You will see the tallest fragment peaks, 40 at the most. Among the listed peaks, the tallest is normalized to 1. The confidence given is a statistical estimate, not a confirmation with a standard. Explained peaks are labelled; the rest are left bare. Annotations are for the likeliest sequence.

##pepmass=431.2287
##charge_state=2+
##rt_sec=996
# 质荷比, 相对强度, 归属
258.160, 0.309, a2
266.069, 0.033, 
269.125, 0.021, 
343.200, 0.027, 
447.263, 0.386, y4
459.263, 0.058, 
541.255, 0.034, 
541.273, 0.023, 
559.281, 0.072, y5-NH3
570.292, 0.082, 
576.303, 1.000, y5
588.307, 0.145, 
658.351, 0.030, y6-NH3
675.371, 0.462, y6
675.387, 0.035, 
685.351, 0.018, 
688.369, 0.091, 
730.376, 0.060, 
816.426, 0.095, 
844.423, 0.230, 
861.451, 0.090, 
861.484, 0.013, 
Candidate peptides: {"WVESGKR": "95%"}
Elemental formula: C38H60N12O11
Calculated mass: 860.4505 Da
Mass error: -8.8 ppm
Explained intensity: 68%
Bonds covered: 3 of 6
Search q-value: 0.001
From protein: Laccase BP76 (A0A0S3AND7)
Protein positions: 276-282
Observed mass: 860.443 Da
Specificity: one end was not made by the enzyme
Order taken from the database: S4-R7

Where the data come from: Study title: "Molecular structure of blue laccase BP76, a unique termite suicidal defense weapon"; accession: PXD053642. The sample originates from Neocapritermes taracua. The peptides result from digestion with trypsin. Spectrometer: timsTOF SCP.